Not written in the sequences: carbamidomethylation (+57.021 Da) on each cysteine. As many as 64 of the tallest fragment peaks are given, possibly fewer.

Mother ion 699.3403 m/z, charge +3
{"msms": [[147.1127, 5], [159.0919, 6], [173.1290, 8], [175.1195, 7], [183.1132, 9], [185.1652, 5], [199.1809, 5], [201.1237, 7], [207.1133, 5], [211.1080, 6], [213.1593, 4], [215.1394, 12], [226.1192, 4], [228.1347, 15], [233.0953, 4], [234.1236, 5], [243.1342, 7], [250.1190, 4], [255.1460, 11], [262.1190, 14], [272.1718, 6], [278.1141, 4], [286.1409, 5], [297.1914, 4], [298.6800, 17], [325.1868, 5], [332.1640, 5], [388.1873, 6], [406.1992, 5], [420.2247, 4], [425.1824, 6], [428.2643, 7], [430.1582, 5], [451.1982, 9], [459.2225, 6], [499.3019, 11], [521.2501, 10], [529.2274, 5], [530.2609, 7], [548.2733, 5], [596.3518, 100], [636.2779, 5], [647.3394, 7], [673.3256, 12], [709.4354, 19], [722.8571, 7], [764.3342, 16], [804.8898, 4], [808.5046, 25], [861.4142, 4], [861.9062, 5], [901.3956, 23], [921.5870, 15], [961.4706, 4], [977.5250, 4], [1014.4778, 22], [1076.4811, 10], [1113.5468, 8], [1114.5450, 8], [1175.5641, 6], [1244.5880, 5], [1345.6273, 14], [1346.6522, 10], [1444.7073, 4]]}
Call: LNFNYVTMVLHQDMNTR - 0.99
Formula: C91H142N26O27S2
Monoisotopic mass: 2094.9979 Da
Mass error: +0.6 ppm
Intensity explained: 31%
Bonds covered: 12 of 16
Neutral mass: 2094.999 Da
Order not shown by the fragments: L1-N2, N4-Y5, M14-T16
Explained peaks:
y1 +R	175.1195
y4 +MNT	521.2501
y5 +D	636.2779
y6 +Q	764.3342
y7 +H	901.3956
y7(2+)	451.1982
y8 +L	1014.4778
y9 +V	1113.5468
y10 +M	1244.5880
y11 +T	1345.6273
y11(2+)	673.3256
y12 +V	1444.7073
y12(2+)	722.8571
y14(2+) +NY	861.4142
b2 +LN	228.1347
y9-H2O(2+)	548.2733
b2-NH3	211.1080
int(VTM)	332.1640
int(FNY)	425.1824
y9 iso1	1114.5450
Looks chimeric with: ELYAAVENADVIVIPAGVPR/3 at m/z 699.39, with b2 243.1342, y2 272.1718, b3 406.1992, y4 428.2643, y5 499.3019, y6 596.3518, b6 647.3394, y7 709.4354, y8 808.5046, y9 921.5870, b11 1175.5641

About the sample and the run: Peptides were generated by digestion with trypsin. Peptides were fragmented with HCD.